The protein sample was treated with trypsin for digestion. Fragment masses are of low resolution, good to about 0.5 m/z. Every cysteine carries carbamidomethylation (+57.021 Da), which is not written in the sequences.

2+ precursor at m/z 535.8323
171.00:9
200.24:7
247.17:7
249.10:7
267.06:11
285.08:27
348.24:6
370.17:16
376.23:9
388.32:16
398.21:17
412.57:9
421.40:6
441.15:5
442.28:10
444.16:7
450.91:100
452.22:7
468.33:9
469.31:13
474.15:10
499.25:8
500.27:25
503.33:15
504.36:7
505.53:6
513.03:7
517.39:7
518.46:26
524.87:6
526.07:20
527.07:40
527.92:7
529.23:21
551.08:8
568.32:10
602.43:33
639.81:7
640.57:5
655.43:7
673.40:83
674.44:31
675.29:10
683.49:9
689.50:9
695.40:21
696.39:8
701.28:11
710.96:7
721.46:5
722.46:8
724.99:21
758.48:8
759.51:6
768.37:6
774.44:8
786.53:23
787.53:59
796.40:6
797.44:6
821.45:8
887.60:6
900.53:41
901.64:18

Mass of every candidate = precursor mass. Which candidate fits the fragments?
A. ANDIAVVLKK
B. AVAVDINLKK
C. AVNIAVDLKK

Candidate C. Matched b and y fragment ions: 4 for A, 7 for B and 15 for C.

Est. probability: 99%
Identified fragments: 171.00 -> b2; 285.08 -> b3; 388.32 -> y3; 398.21 -> b4; 450.91 -> y8 2+; 452.22 -> b5-NH3; 469.31 -> b5; 500.27 -> y9 2+; 503.33 -> y4; 504.36 -> y4 isotope; 527.07 -> precursor-H2O 2+; 568.32 -> b6; 602.43 -> y5; 673.40 -> y6; 674.44 -> y6 isotope; 683.49 -> b7; 786.53 -> y7; 796.40 -> b8; 900.53 -> y8; 901.64 -> y8 isotope